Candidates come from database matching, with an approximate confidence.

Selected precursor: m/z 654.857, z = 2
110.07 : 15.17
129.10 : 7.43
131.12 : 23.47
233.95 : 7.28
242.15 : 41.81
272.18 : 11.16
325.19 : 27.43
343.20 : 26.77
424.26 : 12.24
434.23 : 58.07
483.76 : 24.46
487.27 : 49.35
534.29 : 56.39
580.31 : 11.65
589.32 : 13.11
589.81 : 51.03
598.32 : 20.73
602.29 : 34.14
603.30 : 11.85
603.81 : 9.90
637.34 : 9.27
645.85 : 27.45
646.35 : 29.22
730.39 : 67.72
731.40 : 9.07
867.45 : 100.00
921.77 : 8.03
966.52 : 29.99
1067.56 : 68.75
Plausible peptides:
  IQTVHKDTNPR	almost certain, 99%
Formula: C55H93N19O18; Calculated monoisotopic mass: 1307.6946 Da; Share of listed intensity explained: 89%; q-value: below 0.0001; From protein: Carbamoyltransferase (C3Y92_00980, A0A4P6HG22); Position in protein: 535-545
Peaks accounted for:
272.18 y2
487.27 y4
602.29 y5
730.39 y6
867.45 y7
434.23 y7++
966.52 y8
483.76 y8++
1067.56 y9
534.29 y9++
598.32 y10++
242.15 b2
343.20 b3
589.32 y10-H2O++
589.81 y10-NH3++
325.19 b3-H2O
424.26 b4-H2O
645.85 prec-H2O++
646.35 prec-NH3++
110.07 immonium H

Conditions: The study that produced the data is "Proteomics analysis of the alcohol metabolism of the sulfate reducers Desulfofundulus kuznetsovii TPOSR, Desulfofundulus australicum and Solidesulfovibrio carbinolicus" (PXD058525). The sample: material: cells; genotype: wild type; treatment: electron donor: methanol; dose: 20 mM; medium: sulfate basal medium with cobalt and vitamin B12; time: mid-exponential phase. Digestion: trypsin. Spectra from Orbitrap Exploris 480, fragmentation method HCD.